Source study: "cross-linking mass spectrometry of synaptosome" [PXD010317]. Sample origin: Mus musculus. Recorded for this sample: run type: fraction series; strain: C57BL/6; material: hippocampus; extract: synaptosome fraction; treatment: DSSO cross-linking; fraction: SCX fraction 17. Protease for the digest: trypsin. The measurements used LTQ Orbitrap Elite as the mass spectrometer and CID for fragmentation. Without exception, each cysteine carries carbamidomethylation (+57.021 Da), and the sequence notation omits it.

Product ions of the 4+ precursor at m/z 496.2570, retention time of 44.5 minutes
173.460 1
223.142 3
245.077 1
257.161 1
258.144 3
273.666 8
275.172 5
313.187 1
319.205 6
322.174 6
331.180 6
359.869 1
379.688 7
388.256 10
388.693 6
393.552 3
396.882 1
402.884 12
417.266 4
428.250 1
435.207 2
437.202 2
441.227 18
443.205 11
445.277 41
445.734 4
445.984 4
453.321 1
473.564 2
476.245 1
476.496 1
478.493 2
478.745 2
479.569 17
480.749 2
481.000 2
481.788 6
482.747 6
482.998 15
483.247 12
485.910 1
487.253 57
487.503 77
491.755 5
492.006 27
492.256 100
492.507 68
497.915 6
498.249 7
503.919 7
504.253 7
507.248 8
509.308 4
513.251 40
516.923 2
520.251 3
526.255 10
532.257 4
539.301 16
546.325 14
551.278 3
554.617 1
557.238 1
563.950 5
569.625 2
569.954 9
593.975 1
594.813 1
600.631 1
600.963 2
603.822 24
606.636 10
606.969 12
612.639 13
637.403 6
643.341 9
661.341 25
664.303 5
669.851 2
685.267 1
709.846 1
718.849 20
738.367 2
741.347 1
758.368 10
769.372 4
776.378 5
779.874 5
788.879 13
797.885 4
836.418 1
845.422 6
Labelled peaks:
275.172 → y2
388.256 → y3
445.277 → y4
223.142 → y4++
546.325 → y5
273.666 → y5++
331.180 → y6++
776.378 → y7
388.693 → y7++
313.187 → b3
509.308 → b5
637.403 → b6
319.205 → b6++
417.266 → b8++
481.788 → b9++
539.301 → b10++
359.869 → b10+++
603.822 → b11++
402.884 → b11+++
441.227 → b12+++
718.849 → b13++
479.569 → b13+++
769.372 → b14++
513.251 → b14+++
797.885 → b15++
532.257 → b15+++
569.954 → b16+++
612.639 → b17+++
257.161 → y2-H2O
258.144 → y2-NH3
428.250 → y4-NH3
643.341 → y6-H2O
322.174 → y6-H2O++
758.368 → y7-H2O
379.688 → y7-H2O++
664.303 → y12-H2O++
594.813 → b11-H2O++
709.846 → b13-H2O++
788.879 → b15-H2O++
845.422 → b16-H2O++
491.755 → p-H2O++++
492.006 → p-NH3++++
661.341 → p+++
245.077 → ED internal
453.321 → KPVK internal
685.267 → PVEDED internal
Ranking:
  SPKPVKPVEDEDDTGLQK 99%
Mods: none
Chemical formula: C85H140N22O32
Monoisotopic mass: 1981.0004 Da
Backbone bonds with an ion: 13 of 17
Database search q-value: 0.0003
Protein match: Protocadherin 1 (Pcdh1, F7BJK1)
Residues whose order the peaks leave open: S1-K3, P4-V5, P7-V8